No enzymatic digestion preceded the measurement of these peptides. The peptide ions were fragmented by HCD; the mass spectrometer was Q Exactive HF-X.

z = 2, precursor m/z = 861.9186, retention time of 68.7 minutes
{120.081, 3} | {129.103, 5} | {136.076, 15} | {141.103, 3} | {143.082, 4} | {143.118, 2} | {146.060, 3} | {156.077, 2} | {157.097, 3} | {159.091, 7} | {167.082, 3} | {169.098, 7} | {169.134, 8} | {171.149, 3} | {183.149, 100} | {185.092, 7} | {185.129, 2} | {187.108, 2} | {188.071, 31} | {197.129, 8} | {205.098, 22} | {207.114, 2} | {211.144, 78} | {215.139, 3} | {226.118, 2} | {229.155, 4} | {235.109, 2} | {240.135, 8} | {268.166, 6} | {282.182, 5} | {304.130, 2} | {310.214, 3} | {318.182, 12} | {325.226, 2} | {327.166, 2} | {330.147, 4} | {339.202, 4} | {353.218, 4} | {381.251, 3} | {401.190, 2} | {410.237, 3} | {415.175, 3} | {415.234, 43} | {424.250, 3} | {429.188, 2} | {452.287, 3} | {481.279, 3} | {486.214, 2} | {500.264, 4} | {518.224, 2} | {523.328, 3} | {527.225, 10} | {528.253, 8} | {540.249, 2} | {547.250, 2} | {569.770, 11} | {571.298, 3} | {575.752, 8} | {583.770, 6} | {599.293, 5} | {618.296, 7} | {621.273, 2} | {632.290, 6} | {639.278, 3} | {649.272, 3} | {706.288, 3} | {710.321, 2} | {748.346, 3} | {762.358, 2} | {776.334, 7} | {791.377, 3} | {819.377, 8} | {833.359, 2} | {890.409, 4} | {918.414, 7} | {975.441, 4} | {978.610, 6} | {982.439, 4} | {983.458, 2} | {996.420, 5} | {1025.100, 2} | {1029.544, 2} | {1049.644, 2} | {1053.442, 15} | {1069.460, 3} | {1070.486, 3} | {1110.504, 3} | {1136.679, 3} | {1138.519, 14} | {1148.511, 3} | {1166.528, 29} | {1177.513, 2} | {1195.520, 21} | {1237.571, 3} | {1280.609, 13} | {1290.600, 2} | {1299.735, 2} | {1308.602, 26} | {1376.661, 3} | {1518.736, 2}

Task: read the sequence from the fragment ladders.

A neutral mass of 1721.823 Da follows from the precursor at m/z 861.9186 with charge 2+.

Beginning at water plus a proton (19.018), read the y ions from the C-terminus:
y1 205.098: +186.080 = W
y2 318.182: +113.084 = L/I
y3 415.234: +97.052 = P
Remainder from the last y ion to MH+: 1307.60 = an open gap

b ladder from the N-terminus, baseline proton = 1.007:
b2 143.082: +142.075 = maybe A + A
b3 240.135: +97.053 = P
b4 327.166: +87.031 = S
b6 547.250: +220.084 = perhaps G + Y (order unknown)
b7 710.321: +163.071 = Y
b9 918.414: +208.093 = perhaps A + H (order unknown)
b10 975.441: +57.027 = G
b12 1195.520: +220.079 = perhaps G + Y (order unknown)
b13 1308.602: +113.082 = L/I
b15 1518.736: +210.134 = perhaps L/I + P (order unknown)
MH+ less water exceeds the last b ion by 186.08, corresponding to W

What the steps support is [142.075]PS[220.084]Y[208.093]G[220.079]LPLW; they leave the rest open. Leu and Ile weigh the same, so both are written L.

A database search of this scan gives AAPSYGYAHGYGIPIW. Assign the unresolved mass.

142.075: AA, 142.074 by calculation
220.084: YG, 220.085 by calculation
208.093: AH, 208.096 by calculation
220.079: YG, 220.085 by calculation
The whole peptide comes to 1721.820 Da, against 1721.823 measured.

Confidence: 0.99
Fragment assignments:
* 415.23 = y3
* 1308.60 = b13
* 205.10 = y1
* 1195.52 = b12
* 136.08 = Imm-Y
* 1280.61 = a13
* 318.18 = y2
* 240.14 = b3
* 159.09 = Imm-W
* 918.41 = b9
* 268.17 = int(GIP)
* 143.08 = b2
* 975.44 = b10
* 381.25 = int(GIPI)
* 639.28 = int(PSYGYA)
* 415.18 = int(HGYG)
* 547.25 = b6
* 710.32 = b7
* 1518.74 = b15
* 429.19 = int(GYAH)
* 327.17 = b4
* 1290.60 = b13-H2O
* 1177.51 = b12-H2O